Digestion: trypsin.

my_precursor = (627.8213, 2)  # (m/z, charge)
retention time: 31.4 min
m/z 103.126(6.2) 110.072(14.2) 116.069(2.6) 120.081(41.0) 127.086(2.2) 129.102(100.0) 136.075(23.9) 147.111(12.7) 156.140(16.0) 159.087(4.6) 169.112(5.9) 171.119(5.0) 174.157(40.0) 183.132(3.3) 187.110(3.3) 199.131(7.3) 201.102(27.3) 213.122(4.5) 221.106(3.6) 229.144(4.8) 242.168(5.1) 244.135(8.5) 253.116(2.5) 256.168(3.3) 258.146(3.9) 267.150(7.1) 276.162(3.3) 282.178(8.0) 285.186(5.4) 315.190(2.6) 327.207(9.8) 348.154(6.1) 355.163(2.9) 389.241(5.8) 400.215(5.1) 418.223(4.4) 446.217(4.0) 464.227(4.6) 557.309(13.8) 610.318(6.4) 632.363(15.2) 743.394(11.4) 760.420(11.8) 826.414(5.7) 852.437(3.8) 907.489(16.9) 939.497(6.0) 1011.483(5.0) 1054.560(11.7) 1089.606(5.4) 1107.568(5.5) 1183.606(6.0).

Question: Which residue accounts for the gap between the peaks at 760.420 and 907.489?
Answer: Taking the difference yields 147.069, in agreement with phenylalanine (F), residue mass 147.068.

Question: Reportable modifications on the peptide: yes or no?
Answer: Negative.

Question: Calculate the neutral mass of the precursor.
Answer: Mass (neutral) 1253.628 Da, computed as (m/z − 1.00728) × 2.

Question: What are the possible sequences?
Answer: AEFFQSGVIEK (prob. 99%)

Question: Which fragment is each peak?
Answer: immonium F (120.081) | y1-H2O+ (129.102) | y1+ (147.111) | y2-H2O+ (258.146) | b3+ (348.154) | y3+ (389.241) | y6+ (632.363) | y7-NH3+ (743.394) | y7+ (760.420) | y8+ (907.489) | y9+ (1054.560) | y10+ (1183.606)

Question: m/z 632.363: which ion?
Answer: m/z 632.363 is due to y6+, that is, the last 6 residues (SGVIEK), charge 1+.

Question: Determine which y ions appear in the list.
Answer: y1, y3, y6, y7, y8, y9 and y10.